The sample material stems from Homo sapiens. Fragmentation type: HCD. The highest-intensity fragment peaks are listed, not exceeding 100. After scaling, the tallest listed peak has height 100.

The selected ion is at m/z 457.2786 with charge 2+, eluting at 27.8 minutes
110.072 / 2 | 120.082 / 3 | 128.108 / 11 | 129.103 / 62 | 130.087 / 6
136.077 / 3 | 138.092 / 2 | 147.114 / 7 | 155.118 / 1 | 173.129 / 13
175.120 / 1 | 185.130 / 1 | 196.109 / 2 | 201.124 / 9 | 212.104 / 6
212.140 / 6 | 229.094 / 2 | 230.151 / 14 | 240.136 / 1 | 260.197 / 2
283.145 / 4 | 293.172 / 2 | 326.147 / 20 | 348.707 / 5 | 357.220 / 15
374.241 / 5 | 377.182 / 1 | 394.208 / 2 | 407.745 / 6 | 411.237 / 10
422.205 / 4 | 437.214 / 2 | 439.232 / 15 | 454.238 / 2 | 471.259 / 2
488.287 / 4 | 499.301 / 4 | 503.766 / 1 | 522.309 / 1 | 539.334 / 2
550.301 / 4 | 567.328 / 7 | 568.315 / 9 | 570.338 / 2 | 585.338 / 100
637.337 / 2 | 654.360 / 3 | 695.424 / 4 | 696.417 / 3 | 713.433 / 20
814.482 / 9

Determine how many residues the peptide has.
Number of residues: 8.

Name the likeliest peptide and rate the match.
1. VTKPNNIK, probability 0.99

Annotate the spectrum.
129.103 y1-H2O, 130.087 y1-NH3, 147.114 y1, 173.129 a2, 201.124 b2, 212.104 int. PN, 212.140 int. TK-H2O, 229.094 int. NN, 230.151 int. TK, 260.197 y2, 293.172 y5 2+, 326.147 int. PNN, 348.707 y6-NH3 2+, 357.220 y6 2+, 374.241 y3, 407.745 y7 2+, 439.232 int. PNNI, 471.259 y4-NH3, 488.287 y4, 522.309 b5-H2O, 568.315 y5-NH3, 585.338 y5, 637.337 b6-NH3, 654.360 b6, 713.433 y6, 814.482 y7

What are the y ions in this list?
y1, y2, y3, y4, y5, y6 and y7.

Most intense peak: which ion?
Identity of m/z 585.338: y5 - the last 5 residues (PNNIK), charge 1+.

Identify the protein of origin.
DNA polymerase alpha catalytic subunit (POLA1, P09884), residues 128 to 135.

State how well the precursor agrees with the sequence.
The m/z calculates to 457.2769, so the error is +3.7 ppm.